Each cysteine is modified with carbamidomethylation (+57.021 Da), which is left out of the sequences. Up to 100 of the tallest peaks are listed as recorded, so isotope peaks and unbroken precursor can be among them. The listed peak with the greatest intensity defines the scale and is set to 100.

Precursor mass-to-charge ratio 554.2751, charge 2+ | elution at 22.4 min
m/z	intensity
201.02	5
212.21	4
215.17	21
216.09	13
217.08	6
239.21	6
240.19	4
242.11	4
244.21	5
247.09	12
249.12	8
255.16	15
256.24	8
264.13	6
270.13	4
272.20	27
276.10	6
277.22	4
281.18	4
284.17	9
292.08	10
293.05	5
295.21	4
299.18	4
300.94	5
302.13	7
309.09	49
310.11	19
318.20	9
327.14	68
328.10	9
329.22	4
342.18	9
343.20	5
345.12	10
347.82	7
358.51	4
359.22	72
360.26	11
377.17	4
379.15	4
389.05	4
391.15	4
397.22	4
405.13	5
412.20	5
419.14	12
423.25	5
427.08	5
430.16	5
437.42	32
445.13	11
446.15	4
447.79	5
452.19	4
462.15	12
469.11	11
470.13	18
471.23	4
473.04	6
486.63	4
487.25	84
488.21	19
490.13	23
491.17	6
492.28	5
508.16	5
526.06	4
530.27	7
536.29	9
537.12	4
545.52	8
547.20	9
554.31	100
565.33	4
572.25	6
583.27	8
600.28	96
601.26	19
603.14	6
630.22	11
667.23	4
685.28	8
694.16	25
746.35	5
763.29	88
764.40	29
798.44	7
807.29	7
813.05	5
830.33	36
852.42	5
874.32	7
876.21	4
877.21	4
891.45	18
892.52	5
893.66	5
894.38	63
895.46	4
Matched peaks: 272.20 y2, 359.22 y3, 487.25 y4, 600.28 y5, 763.29 y6, 891.45 y7, 345.12 b3, 508.16 b4, 255.16 y2-NH3, 342.18 y3-NH3, 583.27 y5-NH3, 746.35 y6-NH3, 327.14 b3-H2O, 490.13 b4-H2O, 360.26 y3 isotope, 488.21 y4 isotope, 601.26 y5 isotope, 764.40 y6 isotope, 892.52 y7 isotope
Rank 1: ESQYLQSPR (confidence 0.99)
Modifications: none
Calculated mass: 1106.5356 Da
Bond coverage: 6 of 8
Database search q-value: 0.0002
Protein match: Plipastatin synthase subunit A (ppsA, P39845)
Location: 179-187
Observed mass: 1106.536 Da

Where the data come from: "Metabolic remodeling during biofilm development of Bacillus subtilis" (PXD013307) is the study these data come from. Sample organism: Bacillus subtilis subsp. subtilis NCIB 3610 = ATCC 6051 = DSM 10. Recorded for this sample: strain: NCIB 3610; material: pellicle biofilm cells; time: 28 h. The digest was prepared with trypsin. How were the ions fragmented? By HCD. Fragment tolerance: 0.5 m/z.